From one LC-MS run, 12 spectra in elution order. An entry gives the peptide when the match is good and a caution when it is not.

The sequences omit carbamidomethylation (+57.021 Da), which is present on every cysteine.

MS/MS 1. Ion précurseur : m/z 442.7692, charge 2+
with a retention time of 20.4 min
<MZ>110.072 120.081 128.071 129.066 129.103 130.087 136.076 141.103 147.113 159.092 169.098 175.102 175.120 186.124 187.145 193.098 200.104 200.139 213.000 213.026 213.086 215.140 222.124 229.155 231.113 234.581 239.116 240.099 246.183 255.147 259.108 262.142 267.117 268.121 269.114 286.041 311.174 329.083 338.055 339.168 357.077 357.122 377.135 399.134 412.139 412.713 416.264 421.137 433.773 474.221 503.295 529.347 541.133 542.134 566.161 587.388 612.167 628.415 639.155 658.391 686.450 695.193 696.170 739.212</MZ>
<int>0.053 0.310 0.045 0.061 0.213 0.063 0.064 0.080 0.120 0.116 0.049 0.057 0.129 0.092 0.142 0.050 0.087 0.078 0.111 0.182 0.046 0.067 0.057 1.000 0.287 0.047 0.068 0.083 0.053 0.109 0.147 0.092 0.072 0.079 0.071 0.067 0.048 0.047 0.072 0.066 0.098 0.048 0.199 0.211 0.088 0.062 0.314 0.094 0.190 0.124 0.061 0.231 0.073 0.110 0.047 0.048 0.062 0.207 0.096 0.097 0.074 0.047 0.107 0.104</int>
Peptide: QQVLGALR (prob. 0.85); alternatively none of these (prob. 0.15)
Chemical formula: C38H69N13O11
Calculated mass: 883.5240 Da
Species: Danio rerio
Observed mass: 883.524 Da
Ions assigned:
| m/z | ion |
|---|---|
| 175.120 | y1 |
| 416.264 | y4 |
| 529.347 | y5 |
| 628.415 | y6 |
| 239.116 | b2-H2O |
| 240.099 | b2-NH3 |
| 339.168 | b3-NH3 |

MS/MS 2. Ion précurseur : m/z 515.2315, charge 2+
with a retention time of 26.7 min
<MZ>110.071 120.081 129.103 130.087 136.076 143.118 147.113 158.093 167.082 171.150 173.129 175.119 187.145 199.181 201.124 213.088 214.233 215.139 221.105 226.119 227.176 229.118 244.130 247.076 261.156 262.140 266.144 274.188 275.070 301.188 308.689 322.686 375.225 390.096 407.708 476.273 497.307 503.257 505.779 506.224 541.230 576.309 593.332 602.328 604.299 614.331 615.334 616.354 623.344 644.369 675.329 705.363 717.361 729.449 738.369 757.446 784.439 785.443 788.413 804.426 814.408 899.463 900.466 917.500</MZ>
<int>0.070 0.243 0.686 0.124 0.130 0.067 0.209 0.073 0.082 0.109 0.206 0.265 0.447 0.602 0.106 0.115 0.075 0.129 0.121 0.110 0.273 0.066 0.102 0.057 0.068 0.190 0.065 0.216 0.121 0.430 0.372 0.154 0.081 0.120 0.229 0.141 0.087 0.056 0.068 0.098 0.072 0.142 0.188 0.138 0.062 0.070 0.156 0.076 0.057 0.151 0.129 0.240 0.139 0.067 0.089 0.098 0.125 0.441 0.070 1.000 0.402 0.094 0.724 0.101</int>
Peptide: unknown
Observed mass: 1028.448 Da

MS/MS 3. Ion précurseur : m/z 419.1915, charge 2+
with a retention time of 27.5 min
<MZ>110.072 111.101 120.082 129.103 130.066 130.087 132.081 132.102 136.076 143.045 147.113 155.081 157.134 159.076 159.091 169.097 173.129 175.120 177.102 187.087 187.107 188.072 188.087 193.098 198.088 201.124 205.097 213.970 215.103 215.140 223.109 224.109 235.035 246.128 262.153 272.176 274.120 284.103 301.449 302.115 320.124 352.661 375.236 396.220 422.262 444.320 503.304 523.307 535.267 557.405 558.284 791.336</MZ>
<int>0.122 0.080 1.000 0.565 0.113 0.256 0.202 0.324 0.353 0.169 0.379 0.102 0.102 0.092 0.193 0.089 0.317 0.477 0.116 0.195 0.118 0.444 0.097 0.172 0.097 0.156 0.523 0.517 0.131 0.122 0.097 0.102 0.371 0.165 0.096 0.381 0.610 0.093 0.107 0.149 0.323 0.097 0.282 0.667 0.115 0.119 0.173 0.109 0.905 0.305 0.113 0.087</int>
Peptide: unidentified
Observed mass: 836.368 Da

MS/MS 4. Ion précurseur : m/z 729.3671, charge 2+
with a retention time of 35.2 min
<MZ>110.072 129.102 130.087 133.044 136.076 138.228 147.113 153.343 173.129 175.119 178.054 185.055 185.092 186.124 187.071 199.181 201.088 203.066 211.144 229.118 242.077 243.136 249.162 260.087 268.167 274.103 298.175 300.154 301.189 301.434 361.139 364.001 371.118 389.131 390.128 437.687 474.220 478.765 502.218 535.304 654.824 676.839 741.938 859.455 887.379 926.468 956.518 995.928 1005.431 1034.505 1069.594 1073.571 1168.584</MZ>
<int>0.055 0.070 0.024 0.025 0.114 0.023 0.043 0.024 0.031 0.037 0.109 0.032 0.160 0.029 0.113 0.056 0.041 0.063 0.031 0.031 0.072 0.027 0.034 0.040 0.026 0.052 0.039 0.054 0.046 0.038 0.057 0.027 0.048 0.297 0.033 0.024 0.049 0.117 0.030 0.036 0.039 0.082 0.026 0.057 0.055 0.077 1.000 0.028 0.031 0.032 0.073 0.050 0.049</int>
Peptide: DSGEIPSNEQIIR (prob. 0.85); alternatively none of these (prob. 0.15)
Chemical formula: C60H100N18O24
Calculated mass: 1456.7158 Da
Species: Danio rerio
Observed mass: 1456.720 Da
Ions assigned:
| m/z | ion |
|---|---|
| 175.119 | y1 |
| 859.455 | y7 |
| 956.518 | y8 |
| 478.765 | y8++ |
| 1069.594 | y9 |
| 535.304 | y9++ |
| 203.066 | b2 |
| 260.087 | b3 |
| 389.131 | b4 |
| 502.218 | b5 |
| 185.055 | b2-H2O |
| 242.077 | b3-H2O |
| 371.118 | b4-H2O |
| 361.139 | a4 |
| 474.220 | a5 |
| 185.092 | int PS |
| 187.071 | int GE |
| 211.144 | int IP |
| 243.136 | int EI |
| 274.103 | int SGE |
| 298.175 | int IPS |
| 300.154 | int GEI |

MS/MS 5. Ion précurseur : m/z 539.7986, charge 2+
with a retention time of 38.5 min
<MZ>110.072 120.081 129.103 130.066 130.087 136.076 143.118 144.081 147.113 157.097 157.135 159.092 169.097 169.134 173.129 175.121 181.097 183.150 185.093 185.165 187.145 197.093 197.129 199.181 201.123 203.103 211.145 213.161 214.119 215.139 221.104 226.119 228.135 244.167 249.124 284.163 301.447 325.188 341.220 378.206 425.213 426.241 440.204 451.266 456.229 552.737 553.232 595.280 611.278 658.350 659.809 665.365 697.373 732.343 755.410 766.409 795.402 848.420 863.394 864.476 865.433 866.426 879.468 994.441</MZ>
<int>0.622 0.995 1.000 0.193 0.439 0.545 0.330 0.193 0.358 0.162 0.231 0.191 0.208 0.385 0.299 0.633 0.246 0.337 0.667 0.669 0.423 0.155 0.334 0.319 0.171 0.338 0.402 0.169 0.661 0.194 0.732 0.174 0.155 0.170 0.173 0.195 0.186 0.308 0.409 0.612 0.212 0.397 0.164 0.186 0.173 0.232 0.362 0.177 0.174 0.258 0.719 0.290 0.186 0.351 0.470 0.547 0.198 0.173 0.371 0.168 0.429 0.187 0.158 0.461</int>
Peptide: VNVTVDYIR (prob. 0.80); alternatively none of these (prob. 0.20)
Observed mass: 1077.583 Da
Ions assigned:
| m/z | ion |
|---|---|
| 175.121 | y1 |
| 451.266 | y3 |
| 665.365 | y5 |
| 766.409 | y6 |
| 214.119 | b2 |
| 197.093 | b2-NH3 |
| 136.076 | immonium Y |

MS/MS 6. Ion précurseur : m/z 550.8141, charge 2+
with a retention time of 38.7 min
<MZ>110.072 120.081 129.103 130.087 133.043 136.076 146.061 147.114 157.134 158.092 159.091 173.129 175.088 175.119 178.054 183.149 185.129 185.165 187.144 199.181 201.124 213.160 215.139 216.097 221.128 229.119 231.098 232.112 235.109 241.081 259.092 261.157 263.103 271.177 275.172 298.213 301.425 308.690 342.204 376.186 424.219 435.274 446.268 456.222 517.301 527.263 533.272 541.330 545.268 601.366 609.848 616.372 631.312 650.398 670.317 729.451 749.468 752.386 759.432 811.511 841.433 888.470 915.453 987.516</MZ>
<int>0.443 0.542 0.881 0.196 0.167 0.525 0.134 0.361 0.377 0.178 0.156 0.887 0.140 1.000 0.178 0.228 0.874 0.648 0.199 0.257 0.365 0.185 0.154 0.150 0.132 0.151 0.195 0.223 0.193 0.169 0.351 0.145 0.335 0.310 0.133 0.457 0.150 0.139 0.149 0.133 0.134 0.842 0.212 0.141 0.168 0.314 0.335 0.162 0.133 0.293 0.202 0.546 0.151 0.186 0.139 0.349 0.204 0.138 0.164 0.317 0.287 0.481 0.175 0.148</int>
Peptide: EEIIVEIQK (prob. 0.85); alternatively none of these (prob. 0.15)
Chemical formula: C49H85N11O17
Calculated mass: 1099.6125 Da
Observed mass: 1099.614 Da
Ions assigned:
| m/z | ion |
|---|---|
| 147.114 | y1 |
| 275.172 | y2 |
| 517.301 | y4 |
| 616.372 | y5 |
| 308.690 | y5++ |
| 729.451 | y6 |
| 259.092 | b2 |
| 129.103 | y1-H2O |
| 130.087 | y1-NH3 |
| 241.081 | b2-H2O |
| 231.098 | a2 |

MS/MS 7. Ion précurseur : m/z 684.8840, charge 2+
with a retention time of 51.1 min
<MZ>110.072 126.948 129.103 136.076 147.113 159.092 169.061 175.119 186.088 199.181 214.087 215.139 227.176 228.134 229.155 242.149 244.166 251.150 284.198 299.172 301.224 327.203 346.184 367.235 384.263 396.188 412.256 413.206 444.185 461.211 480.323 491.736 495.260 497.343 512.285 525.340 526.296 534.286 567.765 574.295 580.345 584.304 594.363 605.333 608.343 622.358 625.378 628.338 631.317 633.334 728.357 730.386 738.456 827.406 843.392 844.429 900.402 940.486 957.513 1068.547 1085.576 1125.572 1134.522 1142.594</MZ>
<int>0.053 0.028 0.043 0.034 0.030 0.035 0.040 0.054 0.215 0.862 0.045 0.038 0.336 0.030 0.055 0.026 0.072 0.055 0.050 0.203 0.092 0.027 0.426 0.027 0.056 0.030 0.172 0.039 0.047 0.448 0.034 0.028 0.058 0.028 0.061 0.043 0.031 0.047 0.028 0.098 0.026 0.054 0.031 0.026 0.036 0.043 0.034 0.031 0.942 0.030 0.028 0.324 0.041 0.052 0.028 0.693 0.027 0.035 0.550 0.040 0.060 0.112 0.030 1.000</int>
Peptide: unknown
Observed mass: 1367.753 Da

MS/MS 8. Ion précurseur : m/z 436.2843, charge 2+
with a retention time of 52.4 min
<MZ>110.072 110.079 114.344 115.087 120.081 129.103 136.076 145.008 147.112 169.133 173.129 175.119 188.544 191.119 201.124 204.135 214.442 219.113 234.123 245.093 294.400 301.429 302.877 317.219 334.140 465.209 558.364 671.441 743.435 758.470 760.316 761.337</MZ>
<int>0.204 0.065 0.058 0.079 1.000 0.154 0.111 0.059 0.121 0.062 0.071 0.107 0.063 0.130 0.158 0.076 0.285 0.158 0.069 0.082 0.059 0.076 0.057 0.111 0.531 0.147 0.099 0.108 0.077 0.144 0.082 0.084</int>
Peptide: not identified
Observed mass: 870.554 Da

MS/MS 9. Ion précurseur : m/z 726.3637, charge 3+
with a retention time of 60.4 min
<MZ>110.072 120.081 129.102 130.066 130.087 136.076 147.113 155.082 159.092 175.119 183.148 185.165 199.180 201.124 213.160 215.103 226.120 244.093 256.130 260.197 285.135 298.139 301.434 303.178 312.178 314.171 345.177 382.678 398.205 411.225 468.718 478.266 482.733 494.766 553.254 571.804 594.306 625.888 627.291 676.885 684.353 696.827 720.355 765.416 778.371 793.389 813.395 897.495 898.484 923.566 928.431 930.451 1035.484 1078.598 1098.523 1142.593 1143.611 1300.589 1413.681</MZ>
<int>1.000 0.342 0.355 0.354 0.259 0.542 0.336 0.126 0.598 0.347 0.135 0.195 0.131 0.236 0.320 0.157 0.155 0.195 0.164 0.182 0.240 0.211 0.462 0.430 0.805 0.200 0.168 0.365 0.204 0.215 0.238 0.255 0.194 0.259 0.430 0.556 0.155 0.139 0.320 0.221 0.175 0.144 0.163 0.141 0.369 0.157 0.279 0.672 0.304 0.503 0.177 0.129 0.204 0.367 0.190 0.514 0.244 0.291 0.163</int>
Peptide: GAGHMVPQWAPGPSLQM(ox)LQR (prob. 0.90)
Chemical formula: C95H149N29O26S2
Calculated mass: 2176.0670 Da
Species: Danio rerio
Observed mass: 2176.069 Da
Ions assigned:
| m/z | ion |
|---|---|
| 175.119 | y1 |
| 303.178 | y2 |
| 494.766 | y8++ |
| 1142.593 | y10 |
| 571.804 | y10++ |
| 553.254 | b6 |
| 778.371 | b8 |
| 482.733 | b9++ |
| 1035.484 | b10 |
| 1078.598 | y10-CH4SO |
| 720.355 | parent-H2O+++ |
| 226.120 | int APG |
| 110.072 | immonium H |
| 159.092 | immonium W |

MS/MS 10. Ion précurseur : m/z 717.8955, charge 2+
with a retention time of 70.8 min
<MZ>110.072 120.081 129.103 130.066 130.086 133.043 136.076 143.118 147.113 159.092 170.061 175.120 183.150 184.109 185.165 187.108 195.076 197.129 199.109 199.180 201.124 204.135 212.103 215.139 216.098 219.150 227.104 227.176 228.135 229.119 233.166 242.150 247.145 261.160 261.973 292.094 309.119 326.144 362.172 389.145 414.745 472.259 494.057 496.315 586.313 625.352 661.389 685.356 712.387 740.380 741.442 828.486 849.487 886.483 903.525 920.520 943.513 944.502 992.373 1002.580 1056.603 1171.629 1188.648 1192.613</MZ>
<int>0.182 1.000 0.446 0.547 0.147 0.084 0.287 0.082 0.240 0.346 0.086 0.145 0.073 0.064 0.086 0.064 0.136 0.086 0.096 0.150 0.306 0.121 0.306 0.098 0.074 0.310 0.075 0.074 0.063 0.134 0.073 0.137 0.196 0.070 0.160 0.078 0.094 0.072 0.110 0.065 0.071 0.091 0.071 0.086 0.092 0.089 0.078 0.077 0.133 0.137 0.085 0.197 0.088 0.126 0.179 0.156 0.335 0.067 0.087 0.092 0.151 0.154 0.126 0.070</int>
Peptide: VFDAVELSVQLSK (prob. 0.90)
Chemical formula: C65H107N15O21
Calculated mass: 1433.7766 Da
Species: Danio rerio
Observed mass: 1433.776 Da
Ions assigned:
| m/z | ion |
|---|---|
| 147.113 | y1 |
| 661.389 | y6 |
| 903.525 | y8 |
| 1002.580 | y9 |
| 1188.648 | y11 |
| 247.145 | b2 |
| 362.172 | b3 |
| 129.103 | y1-H2O |
| 130.086 | y1-NH3 |
| 886.483 | y8-NH3 |
| 1056.603 | y10-NH3 |
| 1171.629 | y11-NH3 |
| 586.313 | y11-NH3++ |
| 219.150 | a2 |
| 120.081 | immonium F |

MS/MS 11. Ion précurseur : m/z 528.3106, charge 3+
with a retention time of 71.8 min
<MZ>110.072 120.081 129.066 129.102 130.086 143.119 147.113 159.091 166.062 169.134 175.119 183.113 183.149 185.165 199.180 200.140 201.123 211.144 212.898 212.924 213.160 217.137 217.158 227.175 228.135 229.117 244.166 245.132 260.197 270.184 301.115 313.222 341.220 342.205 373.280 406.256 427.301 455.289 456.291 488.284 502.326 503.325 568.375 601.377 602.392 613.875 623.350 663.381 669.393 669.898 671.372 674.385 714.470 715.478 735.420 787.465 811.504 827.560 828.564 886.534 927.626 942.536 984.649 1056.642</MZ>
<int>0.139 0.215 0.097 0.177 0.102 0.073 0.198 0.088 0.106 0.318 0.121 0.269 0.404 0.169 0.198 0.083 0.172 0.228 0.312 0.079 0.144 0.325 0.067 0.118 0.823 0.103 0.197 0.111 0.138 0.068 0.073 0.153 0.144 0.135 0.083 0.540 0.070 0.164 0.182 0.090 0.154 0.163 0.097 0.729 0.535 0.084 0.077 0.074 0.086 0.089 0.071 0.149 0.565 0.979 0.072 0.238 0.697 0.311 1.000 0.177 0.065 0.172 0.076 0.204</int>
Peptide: LDQGIGLVLEELRK (prob. 0.90)
Chemical formula: C70H123N19O22
Calculated mass: 1581.9090 Da
Species: Danio rerio
Observed mass: 1581.910 Da
Ions assigned:
| m/z | ion |
|---|---|
| 147.113 | y1 |
| 674.385 | y5 |
| 787.465 | y6 |
| 886.534 | y7 |
| 1056.642 | y9 |
| 613.875 | y11++ |
| 735.420 | y13++ |
| 229.117 | b2 |
| 129.102 | y1-H2O |
| 130.086 | y1-NH3 |
| 200.140 | y3-NH3++ |
| 669.393 | y12-NH3++ |
| 201.123 | a2 |
| 669.898 | y12-NH3++ M+1 |
Looks chimeric with: AGVLLVEILK (2+, m/z 527.85): b2 129.066, b3 228.135, y2 260.197, b4 341.220, y3 373.280, y4 502.326, y7 827.560

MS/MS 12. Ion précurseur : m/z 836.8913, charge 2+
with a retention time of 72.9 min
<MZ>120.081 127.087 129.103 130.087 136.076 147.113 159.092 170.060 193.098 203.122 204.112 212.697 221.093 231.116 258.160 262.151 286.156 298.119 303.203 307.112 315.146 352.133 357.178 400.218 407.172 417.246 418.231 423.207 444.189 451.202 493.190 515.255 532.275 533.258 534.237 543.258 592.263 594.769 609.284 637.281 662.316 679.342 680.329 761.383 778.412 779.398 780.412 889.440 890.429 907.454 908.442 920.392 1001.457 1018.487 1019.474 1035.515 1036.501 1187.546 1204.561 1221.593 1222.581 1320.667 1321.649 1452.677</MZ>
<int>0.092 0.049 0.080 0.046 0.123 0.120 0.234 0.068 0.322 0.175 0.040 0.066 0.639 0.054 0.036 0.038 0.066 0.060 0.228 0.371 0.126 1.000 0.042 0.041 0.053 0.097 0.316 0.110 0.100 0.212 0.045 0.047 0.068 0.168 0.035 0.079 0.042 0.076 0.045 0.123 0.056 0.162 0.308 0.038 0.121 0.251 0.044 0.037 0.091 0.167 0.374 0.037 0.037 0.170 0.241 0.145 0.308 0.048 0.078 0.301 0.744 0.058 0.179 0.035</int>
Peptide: GYMVWQEVFDNGVK isolated at M+1 (prob. 0.90)
Chemical formula: C77H110N18O22S
Calculated mass: 1670.7763 Da
Observed mass: 1671.768 Da (M+1 peak)
Ions assigned:
| m/z | ion |
|---|---|
| 147.113 | y1 |
| 303.203 | y3 |
| 417.246 | y4 |
| 532.275 | y5 |
| 679.342 | y6 |
| 778.412 | y7 |
| 907.454 | y8 |
| 1035.515 | y9 |
| 1221.593 | y10 |
| 1320.667 | y11 |
| 221.093 | b2 |
| 352.133 | b3 |
| 451.202 | b4 |
| 637.281 | b5 |
| 129.103 | y1-H2O |
| 130.087 | y1-NH3 |
| 400.218 | y4-NH3 |
| 662.316 | y6-NH3 |
| 761.383 | y7-NH3 |
| 889.440 | y8-H2O |
| 890.429 | y8-NH3 |
| 1018.487 | y9-NH3 |
| 1204.561 | y10-NH3 |
| 193.098 | a2 |
| 423.207 | a4 |
| 609.284 | a5 |
| 203.122 | int MV-CO |
| 231.116 | int MV |
| 258.160 | int VW-CO |
| 286.156 | int VW |
| 315.146 | int WQ |
| 357.178 | int QEV |
| 444.189 | int WQE |
| 543.258 | int VWQE |
| 120.081 | immonium F |
| 136.076 | immonium Y |
| 159.092 | immonium W |

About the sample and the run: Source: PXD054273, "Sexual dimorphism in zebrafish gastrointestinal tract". Organism of origin: Danio rerio. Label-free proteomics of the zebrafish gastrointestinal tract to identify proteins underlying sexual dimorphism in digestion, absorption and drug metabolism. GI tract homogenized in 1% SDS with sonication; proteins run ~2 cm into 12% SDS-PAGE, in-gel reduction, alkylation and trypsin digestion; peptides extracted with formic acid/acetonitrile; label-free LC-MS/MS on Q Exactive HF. The sample: material: gastrointestinal tract. For digestion, trypsin was used. Acquisition: HCD on Q Exactive HF.